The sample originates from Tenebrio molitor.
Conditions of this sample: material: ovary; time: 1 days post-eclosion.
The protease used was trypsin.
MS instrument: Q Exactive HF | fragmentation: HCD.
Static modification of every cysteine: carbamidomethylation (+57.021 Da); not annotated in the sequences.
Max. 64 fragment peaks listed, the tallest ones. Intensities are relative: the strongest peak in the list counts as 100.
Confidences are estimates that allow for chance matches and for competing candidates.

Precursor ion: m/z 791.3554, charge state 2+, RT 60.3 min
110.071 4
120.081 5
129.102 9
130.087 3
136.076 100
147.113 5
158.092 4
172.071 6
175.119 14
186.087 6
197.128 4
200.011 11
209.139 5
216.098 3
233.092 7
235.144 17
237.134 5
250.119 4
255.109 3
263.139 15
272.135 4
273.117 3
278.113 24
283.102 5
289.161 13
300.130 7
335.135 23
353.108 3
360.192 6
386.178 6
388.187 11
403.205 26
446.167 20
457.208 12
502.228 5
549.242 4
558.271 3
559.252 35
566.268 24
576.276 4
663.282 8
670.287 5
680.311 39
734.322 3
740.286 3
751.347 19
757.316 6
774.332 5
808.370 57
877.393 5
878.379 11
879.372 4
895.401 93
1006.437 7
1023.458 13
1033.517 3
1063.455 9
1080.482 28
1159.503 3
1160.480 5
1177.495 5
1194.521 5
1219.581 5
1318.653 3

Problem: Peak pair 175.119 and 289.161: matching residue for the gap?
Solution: A gap of 114.042 fits asparagine (N), residue mass 114.043.

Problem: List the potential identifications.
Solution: [-17.0265]-QLYNGQSGANYNNR (confidence 99%)

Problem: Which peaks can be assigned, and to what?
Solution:
175.119 y1
289.161 y2
403.205 y3
566.268 y4
680.311 y5
751.347 y6
808.370 y7
895.401 y8
1023.458 y9
1080.482 y10
1194.521 y11
388.187 b3
502.228 b4
559.252 b5
158.092 y1-NH3
272.135 y2-NH3
386.178 y3-NH3
549.242 y4-NH3
663.282 y5-NH3
734.322 y6-NH3
877.393 y8-H2O
878.379 y8-NH3
1006.437 y9-NH3
1063.455 y10-NH3
1177.495 y11-NH3
670.287 b6-NH3
757.316 b7-NH3
197.128 a2
360.192 a3
172.071 int. NG
186.087 int. GQ
216.098 int. QS
250.119 int. YN-CO
255.109 int. GQS-H2O
273.117 int. GQS
278.113 int. YN
300.130 int. NGQ
335.135 int. YNG
136.076 immonium Y